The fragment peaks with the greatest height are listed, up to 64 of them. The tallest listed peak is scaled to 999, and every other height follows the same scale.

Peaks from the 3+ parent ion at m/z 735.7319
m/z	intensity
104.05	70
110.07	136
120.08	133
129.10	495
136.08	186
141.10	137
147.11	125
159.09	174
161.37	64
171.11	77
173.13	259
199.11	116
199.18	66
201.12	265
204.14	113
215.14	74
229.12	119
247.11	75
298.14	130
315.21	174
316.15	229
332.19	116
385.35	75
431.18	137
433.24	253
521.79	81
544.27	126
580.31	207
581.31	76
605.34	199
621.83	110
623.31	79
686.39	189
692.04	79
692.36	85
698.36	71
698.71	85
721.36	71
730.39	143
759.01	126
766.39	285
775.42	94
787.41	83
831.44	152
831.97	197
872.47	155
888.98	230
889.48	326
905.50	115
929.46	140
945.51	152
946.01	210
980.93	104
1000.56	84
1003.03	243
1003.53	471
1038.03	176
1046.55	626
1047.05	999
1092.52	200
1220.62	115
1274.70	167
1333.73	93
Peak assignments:
120.08,F immonium
129.10,y1-H2O
136.08,Y immonium
147.11,y1
159.09,W immonium
173.13,a2
201.12,b2
204.14,y2
229.12,internal DL
298.14,b3-H2O
316.15,b3
332.19,y3
431.18,internal SDLD
433.24,y4
544.27,b5
580.31,y5
766.39,y6
872.47,b8
888.98,y14++
889.48,y14++ iso1
929.46,y7
1003.03,y16++
1003.53,y16++ iso1
1038.03,y17-NH3++
1046.55,y17++
1047.05,y17++ iso1
1092.52,y8
1220.62,y9
Proposed sequence: ISDLDLSKIKYYWFTQGK
Confidence: 99%
Other candidates: none
Modified residues: none
Formula: C105H157N23O29
Calculated mass: 2204.1518 Da
Precursor mass error: +10.0 ppm
Matched intensity: 64%
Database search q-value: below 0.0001
Stretches of unproven order: L6-K8

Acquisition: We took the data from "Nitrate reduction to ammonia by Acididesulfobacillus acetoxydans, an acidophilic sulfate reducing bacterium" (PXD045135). Species sampled: Acididesulfobacillus acetoxydans. The peptides result from digestion with trypsin. MS/MS on Orbitrap Exploris 480, fragmentation by HCD.